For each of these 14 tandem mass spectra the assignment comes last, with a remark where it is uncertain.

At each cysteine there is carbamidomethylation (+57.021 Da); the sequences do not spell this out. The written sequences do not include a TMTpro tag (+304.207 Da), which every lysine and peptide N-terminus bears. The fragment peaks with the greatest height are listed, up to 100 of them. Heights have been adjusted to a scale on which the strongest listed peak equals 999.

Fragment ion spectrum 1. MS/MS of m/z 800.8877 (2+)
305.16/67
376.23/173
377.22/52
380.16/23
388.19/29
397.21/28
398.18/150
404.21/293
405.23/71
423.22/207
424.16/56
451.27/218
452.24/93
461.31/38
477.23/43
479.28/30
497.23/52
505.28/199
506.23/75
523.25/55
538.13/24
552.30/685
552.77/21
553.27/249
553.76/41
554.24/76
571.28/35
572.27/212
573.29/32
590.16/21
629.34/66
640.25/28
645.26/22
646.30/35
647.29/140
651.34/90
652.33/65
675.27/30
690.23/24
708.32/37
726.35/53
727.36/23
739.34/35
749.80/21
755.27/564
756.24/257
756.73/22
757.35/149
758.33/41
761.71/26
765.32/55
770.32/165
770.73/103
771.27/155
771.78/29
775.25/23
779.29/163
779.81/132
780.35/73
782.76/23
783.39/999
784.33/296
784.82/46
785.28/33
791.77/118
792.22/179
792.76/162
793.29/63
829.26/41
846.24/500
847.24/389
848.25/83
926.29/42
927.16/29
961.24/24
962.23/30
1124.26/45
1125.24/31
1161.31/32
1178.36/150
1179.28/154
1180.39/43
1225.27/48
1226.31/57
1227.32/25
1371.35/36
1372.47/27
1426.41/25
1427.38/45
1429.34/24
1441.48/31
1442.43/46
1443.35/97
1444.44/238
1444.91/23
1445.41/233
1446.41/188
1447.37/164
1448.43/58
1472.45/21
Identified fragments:
* 305.16 = y2-NH3
* 376.23 = b1
* 377.22 = b1 13C
* 423.22 = y3
* 424.16 = y3 13C
* 477.23 = b2
* 538.13 = y4
* 640.25 = b3
* 675.27 = y5
* 755.27 = b4
* 756.24 = b4 13C
* 791.77 = precursor-H2O++
* 829.26 = y7-NH3
* 846.24 = y7
* 926.29 = b6
* 927.16 = b6 13C
* 961.24 = y8
* 1178.36 = b8
What it could be:
1. ATYDGNHDTFR | very strong, 99%
Theoretical neutral mass: 1599.7602 Da | Share of listed intensity explained: 22% | Cleavages seen: 7 of 10 | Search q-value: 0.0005

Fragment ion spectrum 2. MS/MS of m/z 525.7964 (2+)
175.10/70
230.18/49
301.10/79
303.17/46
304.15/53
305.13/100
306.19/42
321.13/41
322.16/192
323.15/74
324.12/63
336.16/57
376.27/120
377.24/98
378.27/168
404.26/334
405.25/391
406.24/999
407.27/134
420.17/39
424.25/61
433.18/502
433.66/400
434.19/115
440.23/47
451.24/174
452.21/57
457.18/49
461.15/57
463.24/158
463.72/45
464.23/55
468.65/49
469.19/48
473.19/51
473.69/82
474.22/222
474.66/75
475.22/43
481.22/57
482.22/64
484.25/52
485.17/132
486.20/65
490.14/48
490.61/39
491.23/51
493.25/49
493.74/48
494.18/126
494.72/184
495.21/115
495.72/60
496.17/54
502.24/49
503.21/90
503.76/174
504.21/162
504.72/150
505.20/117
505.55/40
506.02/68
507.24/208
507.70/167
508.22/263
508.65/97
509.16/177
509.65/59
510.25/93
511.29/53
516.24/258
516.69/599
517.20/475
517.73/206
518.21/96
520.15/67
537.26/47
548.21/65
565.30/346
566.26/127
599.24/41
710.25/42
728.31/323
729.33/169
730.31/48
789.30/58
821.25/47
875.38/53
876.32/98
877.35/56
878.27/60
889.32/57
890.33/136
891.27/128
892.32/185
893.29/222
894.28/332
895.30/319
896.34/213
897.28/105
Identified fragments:
* 175.10 = y1
* 376.27 = b1 or y3
* 433.18 = y4
* 516.69 = precursor-H2O++
* 789.30 = b5
* 876.32 = b6
* 877.35 = b6 13C
What it could be:
1. AELGNSR | weak, 40%
2. AQLGDSR | very weak, 20%
Another sequence also explains some of the peaks.

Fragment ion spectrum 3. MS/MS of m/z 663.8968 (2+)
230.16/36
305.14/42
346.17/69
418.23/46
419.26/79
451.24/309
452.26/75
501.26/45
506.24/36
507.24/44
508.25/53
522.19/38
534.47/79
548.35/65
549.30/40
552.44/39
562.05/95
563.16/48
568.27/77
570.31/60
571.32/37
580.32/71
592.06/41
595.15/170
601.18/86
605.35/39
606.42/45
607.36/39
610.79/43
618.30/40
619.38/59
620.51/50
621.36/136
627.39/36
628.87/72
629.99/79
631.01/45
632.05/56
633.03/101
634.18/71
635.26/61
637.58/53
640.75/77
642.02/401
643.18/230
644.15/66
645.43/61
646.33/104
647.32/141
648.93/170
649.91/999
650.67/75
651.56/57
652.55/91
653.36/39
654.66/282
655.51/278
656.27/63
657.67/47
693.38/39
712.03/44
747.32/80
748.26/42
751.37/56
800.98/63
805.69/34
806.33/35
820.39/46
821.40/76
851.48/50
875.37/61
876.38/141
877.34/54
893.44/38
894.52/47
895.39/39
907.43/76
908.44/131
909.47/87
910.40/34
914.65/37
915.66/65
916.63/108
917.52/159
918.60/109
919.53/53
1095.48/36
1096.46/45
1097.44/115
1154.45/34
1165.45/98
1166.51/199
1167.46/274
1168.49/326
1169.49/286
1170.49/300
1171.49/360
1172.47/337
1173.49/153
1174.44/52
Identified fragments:
* 419.26 = b1
* 451.24 = y1
* 452.26 = y1 13C
* 506.24 = b2
* 580.32 = y2
* 654.66 = precursor-H2O++
* 693.38 = y3
* 747.32 = b5
* 748.26 = b5 13C
* 821.40 = y5
* 876.38 = b6
* 877.34 = b6 13C
* 908.44 = y6
* 909.47 = y6 13C
What it could be:
1. NSGALEK | strong, 90%
Theoretical neutral mass: 1325.7800 Da | Share of listed intensity explained: 14% | Cleavages seen: 5 of 6 | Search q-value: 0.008

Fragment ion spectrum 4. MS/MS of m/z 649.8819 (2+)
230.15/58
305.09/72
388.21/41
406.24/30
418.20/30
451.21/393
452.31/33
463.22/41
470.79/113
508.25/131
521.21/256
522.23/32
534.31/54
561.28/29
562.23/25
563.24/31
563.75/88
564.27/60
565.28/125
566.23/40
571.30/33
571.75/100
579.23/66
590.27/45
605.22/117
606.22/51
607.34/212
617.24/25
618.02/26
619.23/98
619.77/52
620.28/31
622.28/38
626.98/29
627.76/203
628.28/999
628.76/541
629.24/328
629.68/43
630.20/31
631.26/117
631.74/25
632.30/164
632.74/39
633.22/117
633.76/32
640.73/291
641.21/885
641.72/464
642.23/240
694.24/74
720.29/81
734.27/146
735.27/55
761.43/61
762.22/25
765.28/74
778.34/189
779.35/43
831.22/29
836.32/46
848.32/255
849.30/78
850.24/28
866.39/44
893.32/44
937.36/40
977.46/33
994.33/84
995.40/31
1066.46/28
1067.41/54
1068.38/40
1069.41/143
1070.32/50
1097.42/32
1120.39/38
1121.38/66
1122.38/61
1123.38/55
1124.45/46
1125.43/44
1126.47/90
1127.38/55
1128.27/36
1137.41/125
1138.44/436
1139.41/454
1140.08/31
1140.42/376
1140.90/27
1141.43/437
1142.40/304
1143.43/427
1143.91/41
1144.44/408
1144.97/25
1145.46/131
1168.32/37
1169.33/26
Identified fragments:
* 451.21 = y1
* 452.31 = y1 13C
* 463.22 = b2
* 534.31 = b3
* 565.28 = y2
* 566.23 = y2 13C
* 605.22 = b4
* 606.22 = b4 13C
* 641.21 = precursor-H2O++
* 641.72 = precursor-NH3++
* 694.24 = y3
* 734.27 = b5
* 735.27 = b5 13C
* 765.28 = y4
* 836.32 = y5
* 848.32 = b6
* 849.30 = b6 13C
* 937.36 = y6
What it could be:
1. GTAAENK | strong, 95%
Theoretical neutral mass: 1297.7487 Da | Share of listed intensity explained: 23% | Cleavages seen: 6 of 6 | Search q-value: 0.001

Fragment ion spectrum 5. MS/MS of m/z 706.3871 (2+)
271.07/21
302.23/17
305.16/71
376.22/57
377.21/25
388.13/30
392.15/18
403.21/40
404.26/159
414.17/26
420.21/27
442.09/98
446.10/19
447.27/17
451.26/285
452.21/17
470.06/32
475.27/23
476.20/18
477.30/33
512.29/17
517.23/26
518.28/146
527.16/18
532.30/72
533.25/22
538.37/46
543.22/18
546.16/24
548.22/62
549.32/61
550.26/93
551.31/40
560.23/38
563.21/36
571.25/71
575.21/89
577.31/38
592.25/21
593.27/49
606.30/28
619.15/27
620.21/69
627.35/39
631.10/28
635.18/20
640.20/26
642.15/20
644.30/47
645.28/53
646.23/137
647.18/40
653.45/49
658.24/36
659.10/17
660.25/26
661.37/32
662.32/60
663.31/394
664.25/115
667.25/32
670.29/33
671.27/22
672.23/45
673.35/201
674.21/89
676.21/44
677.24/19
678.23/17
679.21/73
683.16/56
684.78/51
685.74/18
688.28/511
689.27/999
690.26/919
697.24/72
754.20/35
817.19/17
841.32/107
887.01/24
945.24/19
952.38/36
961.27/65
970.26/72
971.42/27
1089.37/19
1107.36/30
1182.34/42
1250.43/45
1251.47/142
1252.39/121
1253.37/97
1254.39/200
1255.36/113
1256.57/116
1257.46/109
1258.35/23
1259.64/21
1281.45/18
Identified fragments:
* 414.17 = a1
* 442.09 = b1
* 451.26 = y1
* 452.21 = y1 13C
* 563.21 = y2-NH3
* 571.25 = b2
* 640.20 = b3-H2O
* 658.24 = b3
* 659.10 = b3 13C
* 667.25 = y3
* 754.20 = y4
* 841.32 = y5
* 952.38 = y6-H2O
* 961.27 = b6
* 970.26 = y6
* 971.42 = y6 13C
What it could be:
1. HESSSEK | strong, 90%
Theoretical neutral mass: 1410.7600 Da | Share of listed intensity explained: 12% | Cleavages seen: 5 of 6 | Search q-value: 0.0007

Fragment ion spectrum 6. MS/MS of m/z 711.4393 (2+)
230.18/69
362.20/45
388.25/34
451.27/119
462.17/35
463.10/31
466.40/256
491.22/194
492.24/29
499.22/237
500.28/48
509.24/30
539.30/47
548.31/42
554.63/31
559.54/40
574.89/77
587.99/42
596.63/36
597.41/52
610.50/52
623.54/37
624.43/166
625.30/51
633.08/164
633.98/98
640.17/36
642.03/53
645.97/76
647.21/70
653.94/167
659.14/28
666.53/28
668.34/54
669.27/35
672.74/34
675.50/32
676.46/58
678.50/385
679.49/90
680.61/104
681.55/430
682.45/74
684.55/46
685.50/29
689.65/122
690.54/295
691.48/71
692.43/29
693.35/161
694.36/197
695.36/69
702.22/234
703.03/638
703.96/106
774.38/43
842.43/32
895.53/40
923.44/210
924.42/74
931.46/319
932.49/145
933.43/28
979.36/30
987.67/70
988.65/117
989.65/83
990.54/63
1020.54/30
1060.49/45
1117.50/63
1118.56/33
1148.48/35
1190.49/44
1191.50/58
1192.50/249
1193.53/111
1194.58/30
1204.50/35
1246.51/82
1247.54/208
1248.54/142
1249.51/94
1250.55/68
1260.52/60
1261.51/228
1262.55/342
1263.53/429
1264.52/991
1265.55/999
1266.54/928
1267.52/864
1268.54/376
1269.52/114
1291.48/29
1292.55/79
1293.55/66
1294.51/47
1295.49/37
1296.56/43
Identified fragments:
* 362.20 = b1
* 466.40 = y5++
* 491.22 = b2
* 492.24 = b2 13C
* 499.22 = y4
* 500.28 = y4 13C
* 624.43 = b6++
* 702.22 = precursor-H2O++
* 895.53 = a3
* 923.44 = b3
* 924.42 = b3 13C
* 931.46 = y5
* 932.49 = y5 13C
* 1020.54 = b4
* 1060.49 = y6
* 1148.48 = b5
* 1247.54 = b6
* 1248.54 = b6 13C
What it could be:
1. GEKPQVR | strong, 90%
Theoretical neutral mass: 1420.8647 Da | Share of listed intensity explained: 18% | Cleavages seen: 6 of 6 | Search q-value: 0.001

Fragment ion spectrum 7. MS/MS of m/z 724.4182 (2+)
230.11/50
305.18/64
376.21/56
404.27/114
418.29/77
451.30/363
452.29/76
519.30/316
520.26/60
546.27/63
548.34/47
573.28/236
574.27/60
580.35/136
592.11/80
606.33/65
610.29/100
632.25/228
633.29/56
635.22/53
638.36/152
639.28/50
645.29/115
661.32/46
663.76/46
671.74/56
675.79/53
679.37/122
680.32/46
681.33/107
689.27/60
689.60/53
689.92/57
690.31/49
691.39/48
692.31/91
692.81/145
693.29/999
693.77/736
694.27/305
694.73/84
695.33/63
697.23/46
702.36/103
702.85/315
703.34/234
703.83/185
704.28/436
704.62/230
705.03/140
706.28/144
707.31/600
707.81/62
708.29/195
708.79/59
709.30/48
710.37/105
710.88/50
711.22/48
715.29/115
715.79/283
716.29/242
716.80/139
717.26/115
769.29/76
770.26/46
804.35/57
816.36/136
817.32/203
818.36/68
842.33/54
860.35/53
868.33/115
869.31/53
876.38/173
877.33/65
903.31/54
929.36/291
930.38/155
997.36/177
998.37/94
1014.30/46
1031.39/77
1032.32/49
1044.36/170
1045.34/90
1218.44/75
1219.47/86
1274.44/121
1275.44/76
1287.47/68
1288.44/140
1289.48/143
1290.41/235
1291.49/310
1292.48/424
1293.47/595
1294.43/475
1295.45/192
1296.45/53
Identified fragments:
* 376.21 = a1
* 404.27 = b1
* 451.30 = y1
* 452.29 = y1 13C
* 519.30 = b2
* 520.26 = b2 13C
* 580.35 = y2
* 606.33 = b3
* 661.32 = y3-H2O
* 679.37 = y3
* 680.32 = y3 13C
* 715.29 = precursor-H2O++
* 769.29 = b4
* 770.26 = b4 13C
* 842.33 = y4
* 868.33 = b5
* 869.31 = b5 13C
* 929.36 = y5
* 930.38 = y5 13C
* 997.36 = b6
* 998.37 = b6 13C
* 1044.36 = y6
* 1045.34 = y6 13C
What it could be:
1. VDSYVEK | strong, 90%
Theoretical neutral mass: 1446.8215 Da | Share of listed intensity explained: 19% | Cleavages seen: 6 of 6 | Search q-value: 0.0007

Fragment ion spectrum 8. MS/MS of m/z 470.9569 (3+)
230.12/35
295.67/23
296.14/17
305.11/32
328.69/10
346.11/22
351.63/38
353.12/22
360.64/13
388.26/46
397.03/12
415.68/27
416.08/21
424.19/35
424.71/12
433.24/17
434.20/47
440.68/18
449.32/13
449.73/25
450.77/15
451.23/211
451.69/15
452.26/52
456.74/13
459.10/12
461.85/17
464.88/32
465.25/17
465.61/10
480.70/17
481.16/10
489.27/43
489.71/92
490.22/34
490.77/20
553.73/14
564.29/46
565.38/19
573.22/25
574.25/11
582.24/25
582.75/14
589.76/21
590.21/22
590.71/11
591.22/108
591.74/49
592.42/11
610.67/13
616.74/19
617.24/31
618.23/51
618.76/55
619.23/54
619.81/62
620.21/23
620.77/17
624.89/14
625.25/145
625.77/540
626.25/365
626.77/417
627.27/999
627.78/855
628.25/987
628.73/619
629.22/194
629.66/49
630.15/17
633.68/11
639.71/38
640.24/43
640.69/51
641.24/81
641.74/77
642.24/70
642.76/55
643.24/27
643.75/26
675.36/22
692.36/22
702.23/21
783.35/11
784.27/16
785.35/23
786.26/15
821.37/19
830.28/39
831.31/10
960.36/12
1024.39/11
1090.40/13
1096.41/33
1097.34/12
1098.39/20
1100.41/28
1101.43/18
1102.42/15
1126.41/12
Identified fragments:
* 424.19 = b5++
* 451.23 = y1
* 489.71 = y6++
* 564.29 = y2
* 565.38 = y2 13C
* 590.21 = b2
What it could be:
1. ERDAALK | strong, 90%
Theoretical neutral mass: 1409.8488 Da | Share of listed intensity explained: 5% | Cleavages seen: 4 of 6

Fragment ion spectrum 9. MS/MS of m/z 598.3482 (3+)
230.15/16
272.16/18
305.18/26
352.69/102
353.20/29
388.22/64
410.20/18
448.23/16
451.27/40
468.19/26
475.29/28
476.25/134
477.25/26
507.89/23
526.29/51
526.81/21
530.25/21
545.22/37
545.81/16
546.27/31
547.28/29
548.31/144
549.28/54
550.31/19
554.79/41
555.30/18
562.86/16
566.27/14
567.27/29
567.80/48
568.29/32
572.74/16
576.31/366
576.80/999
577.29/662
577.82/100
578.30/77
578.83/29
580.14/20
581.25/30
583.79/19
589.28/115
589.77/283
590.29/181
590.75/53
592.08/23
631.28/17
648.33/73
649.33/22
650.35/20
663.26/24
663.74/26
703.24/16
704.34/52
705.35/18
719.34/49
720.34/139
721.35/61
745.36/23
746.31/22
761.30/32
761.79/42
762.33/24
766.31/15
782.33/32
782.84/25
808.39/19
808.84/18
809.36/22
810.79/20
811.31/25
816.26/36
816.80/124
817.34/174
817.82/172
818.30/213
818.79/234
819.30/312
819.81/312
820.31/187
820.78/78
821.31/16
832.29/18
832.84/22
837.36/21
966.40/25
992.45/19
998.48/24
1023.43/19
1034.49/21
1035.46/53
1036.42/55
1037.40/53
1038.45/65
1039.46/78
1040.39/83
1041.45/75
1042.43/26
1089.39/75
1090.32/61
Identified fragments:
* 352.69 = y3++
* 468.19 = b1
* 567.27 = b2
* 663.26 = y9++
* 704.34 = y3
* 705.35 = y3 13C
* 819.30 = y4
* 837.36 = b5
* 1089.39 = b7
* 1090.32 = b7 13C
What it could be:
1. YVAQAHDKPR | strong, 90%
Theoretical neutral mass: 1792.0241 Da | Share of listed intensity explained: 9% | Cleavages seen: 5 of 9 | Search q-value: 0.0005

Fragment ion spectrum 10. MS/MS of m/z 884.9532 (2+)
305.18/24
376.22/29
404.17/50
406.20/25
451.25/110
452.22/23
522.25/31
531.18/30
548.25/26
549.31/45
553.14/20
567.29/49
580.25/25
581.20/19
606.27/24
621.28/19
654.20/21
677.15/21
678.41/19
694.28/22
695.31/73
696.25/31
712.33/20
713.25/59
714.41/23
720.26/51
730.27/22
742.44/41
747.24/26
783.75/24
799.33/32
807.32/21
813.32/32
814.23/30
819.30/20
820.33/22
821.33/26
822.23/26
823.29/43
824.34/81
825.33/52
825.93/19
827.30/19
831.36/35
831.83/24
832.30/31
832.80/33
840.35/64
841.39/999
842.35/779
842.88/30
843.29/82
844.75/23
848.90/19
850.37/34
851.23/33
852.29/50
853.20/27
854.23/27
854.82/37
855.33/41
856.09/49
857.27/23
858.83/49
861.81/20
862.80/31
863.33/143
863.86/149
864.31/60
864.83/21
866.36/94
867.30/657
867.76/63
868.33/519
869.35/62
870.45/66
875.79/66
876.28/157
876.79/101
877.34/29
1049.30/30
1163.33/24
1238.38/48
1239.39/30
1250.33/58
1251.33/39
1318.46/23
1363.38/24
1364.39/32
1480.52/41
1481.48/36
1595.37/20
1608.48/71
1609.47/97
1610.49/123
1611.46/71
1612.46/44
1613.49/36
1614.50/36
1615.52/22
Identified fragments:
* 406.20 = b1
* 531.18 = y4
* 606.27 = b3
* 747.24 = y6
* 807.32 = b5
* 866.36 = a6
* 876.79 = precursor-NH3++
What it could be:
1. TLSNSSQSELENR | strong, 90%
Theoretical neutral mass: 1767.8924 Da | Share of listed intensity explained: 5% | Cleavages seen: 5 of 12 | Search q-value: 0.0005

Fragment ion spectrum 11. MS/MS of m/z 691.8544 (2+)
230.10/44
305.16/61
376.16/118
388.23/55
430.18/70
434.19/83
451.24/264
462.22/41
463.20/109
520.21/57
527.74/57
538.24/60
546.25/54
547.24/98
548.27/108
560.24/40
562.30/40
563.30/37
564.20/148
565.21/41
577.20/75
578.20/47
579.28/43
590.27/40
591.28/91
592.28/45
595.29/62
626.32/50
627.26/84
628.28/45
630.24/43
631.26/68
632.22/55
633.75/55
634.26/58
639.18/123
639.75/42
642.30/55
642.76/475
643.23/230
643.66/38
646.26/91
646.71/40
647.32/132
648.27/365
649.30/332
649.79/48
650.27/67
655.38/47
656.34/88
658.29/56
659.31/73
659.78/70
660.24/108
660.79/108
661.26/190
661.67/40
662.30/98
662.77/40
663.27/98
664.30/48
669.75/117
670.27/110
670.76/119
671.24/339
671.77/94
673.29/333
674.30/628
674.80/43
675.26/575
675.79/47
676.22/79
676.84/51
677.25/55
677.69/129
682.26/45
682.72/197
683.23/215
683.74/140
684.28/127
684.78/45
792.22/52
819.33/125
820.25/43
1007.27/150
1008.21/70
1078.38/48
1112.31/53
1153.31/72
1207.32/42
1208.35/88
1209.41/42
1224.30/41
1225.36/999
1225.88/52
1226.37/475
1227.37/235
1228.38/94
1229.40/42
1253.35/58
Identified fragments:
* 376.16 = b1
* 463.20 = b2
* 546.25 = y5-H2O
* 547.24 = y5-NH3
* 564.20 = y5
* 565.21 = y5 13C
* 591.28 = b3
* 592.28 = b3 13C
* 673.29 = b4-NH3
* 682.72 = precursor-H2O++
* 792.22 = y7
* 819.33 = b5
* 820.25 = b5 13C
* 1007.27 = y9
* 1008.21 = y9 13C
* 1208.35 = b9
* 1209.41 = b9 13C
What it could be:
1. ASQVECTGAR | strong, 95%
Theoretical neutral mass: 1381.6945 Da | Share of listed intensity explained: 15% | Cleavages seen: 5 of 9 | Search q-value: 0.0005

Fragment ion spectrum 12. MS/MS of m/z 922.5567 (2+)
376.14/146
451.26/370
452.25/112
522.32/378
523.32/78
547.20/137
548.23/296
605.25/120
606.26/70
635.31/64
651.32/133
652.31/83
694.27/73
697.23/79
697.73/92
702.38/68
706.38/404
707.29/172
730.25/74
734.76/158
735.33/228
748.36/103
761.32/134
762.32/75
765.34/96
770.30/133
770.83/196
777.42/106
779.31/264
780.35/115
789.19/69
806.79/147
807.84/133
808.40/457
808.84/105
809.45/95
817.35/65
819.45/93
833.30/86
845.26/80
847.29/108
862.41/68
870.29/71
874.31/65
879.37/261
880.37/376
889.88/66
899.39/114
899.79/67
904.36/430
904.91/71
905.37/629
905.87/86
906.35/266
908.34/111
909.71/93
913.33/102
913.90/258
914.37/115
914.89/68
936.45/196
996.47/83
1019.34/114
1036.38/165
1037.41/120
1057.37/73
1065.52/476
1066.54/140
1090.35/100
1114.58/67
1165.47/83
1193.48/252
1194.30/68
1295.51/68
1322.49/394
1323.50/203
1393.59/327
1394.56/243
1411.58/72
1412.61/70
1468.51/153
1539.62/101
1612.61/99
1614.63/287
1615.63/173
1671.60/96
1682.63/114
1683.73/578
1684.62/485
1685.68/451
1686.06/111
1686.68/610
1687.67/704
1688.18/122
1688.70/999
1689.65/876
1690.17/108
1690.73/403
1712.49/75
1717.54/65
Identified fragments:
* 376.14 = b1
* 451.26 = y1
* 452.25 = y1 13C
* 522.32 = y2
* 523.32 = y2 13C
* 651.32 = y3
* 697.23 = b7++
* 734.76 = y7++
* 761.32 = y4-H2O
* 779.31 = y4
* 808.40 = b2
* 908.34 = y5
* 913.33 = precursor-H2O++
* 936.45 = b3
* 1019.34 = y6-NH3
* 1036.38 = y6
* 1037.41 = y6 13C
* 1065.52 = b4
* 1066.54 = b4 13C
* 1193.48 = b5
* 1194.30 = b5 13C
* 1322.49 = b6
* 1323.50 = b6 13C
* 1393.59 = b7
* 1394.56 = b7 13C
* 1468.51 = y7
What it could be:
1. AKQEQEAK | very strong, 99%
Theoretical neutral mass: 1843.0985 Da | Share of listed intensity explained: 28% | Cleavages seen: 7 of 7 | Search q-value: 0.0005

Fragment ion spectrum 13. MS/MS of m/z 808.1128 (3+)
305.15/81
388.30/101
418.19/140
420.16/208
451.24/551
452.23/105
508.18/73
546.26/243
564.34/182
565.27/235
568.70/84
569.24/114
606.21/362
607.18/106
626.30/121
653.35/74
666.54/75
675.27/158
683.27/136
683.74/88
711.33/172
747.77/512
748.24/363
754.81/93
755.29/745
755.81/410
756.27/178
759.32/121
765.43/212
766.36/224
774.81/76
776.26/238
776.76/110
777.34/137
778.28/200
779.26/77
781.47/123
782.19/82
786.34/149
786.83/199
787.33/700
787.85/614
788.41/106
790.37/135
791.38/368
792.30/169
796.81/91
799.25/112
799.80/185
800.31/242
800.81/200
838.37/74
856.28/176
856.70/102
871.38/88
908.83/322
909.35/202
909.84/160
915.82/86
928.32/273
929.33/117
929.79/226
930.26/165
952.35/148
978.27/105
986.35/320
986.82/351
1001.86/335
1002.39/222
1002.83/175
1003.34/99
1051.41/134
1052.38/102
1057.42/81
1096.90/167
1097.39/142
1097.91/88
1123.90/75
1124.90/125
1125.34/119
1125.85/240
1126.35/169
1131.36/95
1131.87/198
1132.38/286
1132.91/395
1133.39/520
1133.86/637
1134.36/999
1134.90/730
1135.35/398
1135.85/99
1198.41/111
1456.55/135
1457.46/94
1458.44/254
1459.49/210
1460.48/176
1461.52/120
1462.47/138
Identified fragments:
* 420.16 = b1
* 451.24 = y1
* 452.23 = y1 13C
* 564.34 = y2
* 569.24 = b5++
* 606.21 = b3
* 607.18 = b3 13C
* 626.30 = b6++
* 683.27 = b7++
* 711.33 = y3
* 747.77 = b8++
* 776.26 = b9++
* 856.28 = b10++
* 871.38 = y4
* 908.83 = y10++
* 928.32 = y5
* 929.33 = y5 13C
* 930.26 = b11++
* 986.82 = b12++
* 1001.86 = y12++
* 1057.42 = y6
What it could be:
1. DADKVNNEGCFIK | very strong, 99%
Theoretical neutral mass: 2421.3144 Da | Share of listed intensity explained: 22% | Cleavages seen: 10 of 12 | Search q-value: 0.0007

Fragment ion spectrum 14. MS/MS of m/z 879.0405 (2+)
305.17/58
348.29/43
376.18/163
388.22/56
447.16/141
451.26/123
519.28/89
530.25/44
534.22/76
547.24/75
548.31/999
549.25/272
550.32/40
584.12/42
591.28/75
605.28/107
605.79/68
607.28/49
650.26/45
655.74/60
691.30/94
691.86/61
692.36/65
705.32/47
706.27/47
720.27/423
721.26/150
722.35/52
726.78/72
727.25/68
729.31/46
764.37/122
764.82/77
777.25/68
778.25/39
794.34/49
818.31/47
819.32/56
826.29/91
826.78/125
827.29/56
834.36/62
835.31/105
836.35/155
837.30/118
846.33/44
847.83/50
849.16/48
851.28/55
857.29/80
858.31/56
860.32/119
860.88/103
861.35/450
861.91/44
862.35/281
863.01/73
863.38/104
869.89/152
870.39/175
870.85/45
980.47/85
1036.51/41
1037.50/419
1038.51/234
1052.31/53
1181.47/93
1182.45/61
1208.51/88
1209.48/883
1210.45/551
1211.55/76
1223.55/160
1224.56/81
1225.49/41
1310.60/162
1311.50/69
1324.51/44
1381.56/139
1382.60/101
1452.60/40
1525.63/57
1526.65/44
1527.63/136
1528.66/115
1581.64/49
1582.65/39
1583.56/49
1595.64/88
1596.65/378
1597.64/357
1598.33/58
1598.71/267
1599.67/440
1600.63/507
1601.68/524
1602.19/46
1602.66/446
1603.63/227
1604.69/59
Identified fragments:
* 376.18 = b1
* 447.16 = b2
* 451.26 = y1
* 519.28 = y4++
* 530.25 = y2-H2O
* 534.22 = b3
* 548.31 = y2
* 549.25 = y2 13C
* 591.28 = b4
* 605.28 = b7++
* 655.74 = y7++
* 691.30 = y8++
* 720.27 = b5
* 721.26 = b5 13C
* 777.25 = b6
* 778.25 = b6 13C
* 869.89 = precursor-H2O++
* 980.47 = y3
* 1037.50 = y4
* 1038.51 = y4 13C
* 1209.48 = b7
* 1210.45 = b7 13C
* 1223.55 = y6
* 1224.56 = y6 13C
* 1310.60 = y7
* 1311.50 = y7 13C
* 1381.56 = y8
* 1382.60 = y8 13C
What it could be:
1. AASGEGKPK | very strong, 99%
Theoretical neutral mass: 1756.0665 Da | Share of listed intensity explained: 42% | Cleavages seen: 8 of 8 | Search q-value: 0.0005

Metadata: organism=Homo sapiens. For digestion, trypsin was used. Spectra were recorded on Orbitrap Fusion Lumos using CID fragmentation. Fragments were measured at unit resolution, so match them within 0.5 m/z.